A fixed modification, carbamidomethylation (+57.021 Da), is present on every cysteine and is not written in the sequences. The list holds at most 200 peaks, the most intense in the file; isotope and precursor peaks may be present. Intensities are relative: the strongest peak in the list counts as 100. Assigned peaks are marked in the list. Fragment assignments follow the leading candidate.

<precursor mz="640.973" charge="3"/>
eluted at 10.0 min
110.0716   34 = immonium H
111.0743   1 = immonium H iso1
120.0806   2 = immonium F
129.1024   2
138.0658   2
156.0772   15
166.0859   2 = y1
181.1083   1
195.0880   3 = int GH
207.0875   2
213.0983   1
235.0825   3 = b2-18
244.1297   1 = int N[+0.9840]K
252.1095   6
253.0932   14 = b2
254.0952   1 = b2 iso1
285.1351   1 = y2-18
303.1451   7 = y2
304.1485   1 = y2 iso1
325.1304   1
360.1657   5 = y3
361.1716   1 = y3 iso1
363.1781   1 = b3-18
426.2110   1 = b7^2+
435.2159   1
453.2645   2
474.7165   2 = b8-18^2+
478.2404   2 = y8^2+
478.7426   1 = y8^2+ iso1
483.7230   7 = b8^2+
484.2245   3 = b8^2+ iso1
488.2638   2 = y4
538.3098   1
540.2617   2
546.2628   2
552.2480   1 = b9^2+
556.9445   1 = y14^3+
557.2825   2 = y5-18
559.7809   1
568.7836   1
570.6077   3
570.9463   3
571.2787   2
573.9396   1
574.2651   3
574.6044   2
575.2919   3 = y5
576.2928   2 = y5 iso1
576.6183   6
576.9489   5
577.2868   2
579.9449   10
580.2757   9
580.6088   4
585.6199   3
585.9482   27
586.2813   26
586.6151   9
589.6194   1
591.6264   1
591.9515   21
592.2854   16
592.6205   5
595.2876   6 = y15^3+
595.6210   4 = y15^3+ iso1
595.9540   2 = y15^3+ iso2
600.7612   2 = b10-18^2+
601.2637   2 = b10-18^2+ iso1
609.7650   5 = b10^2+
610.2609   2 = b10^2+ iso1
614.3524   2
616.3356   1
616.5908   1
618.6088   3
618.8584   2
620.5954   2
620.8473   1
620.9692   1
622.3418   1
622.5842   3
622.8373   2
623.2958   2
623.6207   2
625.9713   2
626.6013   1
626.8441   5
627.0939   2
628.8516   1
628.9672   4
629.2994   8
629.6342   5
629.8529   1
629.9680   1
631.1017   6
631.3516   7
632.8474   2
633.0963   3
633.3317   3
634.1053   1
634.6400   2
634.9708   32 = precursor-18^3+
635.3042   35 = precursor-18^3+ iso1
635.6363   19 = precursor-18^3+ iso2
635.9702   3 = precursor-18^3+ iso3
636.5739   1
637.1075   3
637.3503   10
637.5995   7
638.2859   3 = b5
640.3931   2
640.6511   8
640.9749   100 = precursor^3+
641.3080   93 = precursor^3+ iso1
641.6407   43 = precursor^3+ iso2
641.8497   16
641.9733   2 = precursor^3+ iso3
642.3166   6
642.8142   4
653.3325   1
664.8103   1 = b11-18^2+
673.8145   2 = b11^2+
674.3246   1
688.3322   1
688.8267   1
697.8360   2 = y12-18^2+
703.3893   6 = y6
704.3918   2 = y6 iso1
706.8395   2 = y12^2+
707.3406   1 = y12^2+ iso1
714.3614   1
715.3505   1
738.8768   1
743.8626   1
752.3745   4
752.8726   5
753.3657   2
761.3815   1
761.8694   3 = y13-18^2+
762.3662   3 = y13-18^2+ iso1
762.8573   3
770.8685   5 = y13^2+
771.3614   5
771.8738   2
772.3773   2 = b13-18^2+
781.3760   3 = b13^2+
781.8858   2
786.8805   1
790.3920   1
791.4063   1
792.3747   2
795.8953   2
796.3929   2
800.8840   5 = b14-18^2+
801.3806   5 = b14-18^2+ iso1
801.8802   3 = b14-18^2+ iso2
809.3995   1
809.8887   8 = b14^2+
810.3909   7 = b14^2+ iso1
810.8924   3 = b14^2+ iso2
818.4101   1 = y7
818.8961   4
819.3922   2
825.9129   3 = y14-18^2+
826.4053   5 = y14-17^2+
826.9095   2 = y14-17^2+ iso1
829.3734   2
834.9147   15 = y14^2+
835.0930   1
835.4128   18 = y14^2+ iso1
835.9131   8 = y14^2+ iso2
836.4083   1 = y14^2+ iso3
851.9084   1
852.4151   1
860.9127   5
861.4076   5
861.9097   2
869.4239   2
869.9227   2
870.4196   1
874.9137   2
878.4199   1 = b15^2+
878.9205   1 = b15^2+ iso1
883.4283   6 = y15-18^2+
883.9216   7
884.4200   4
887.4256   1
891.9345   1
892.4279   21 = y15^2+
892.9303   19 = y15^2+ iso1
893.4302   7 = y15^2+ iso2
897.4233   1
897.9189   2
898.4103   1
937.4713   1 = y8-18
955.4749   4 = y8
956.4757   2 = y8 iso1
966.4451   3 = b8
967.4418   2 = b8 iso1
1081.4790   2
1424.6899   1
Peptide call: HN[+0.9840]KQEGRDHDKSKGHF [moderate, 65%] / HNKQ[+0.9840]EGRDHDKSKGHF [very weak, 30%]
The site of the modification is ambiguous.
Neutral mass: 1919.897 Da

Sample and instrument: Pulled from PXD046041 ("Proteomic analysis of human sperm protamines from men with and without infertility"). The biological source of the sample is Homo sapiens. Recorded for this sample: material: sperm; extract: acid-extracted protamines, gel bands of protamine 1 and 2. Digested with chymotrypsin. Spectra were acquired on Orbitrap Fusion Lumos.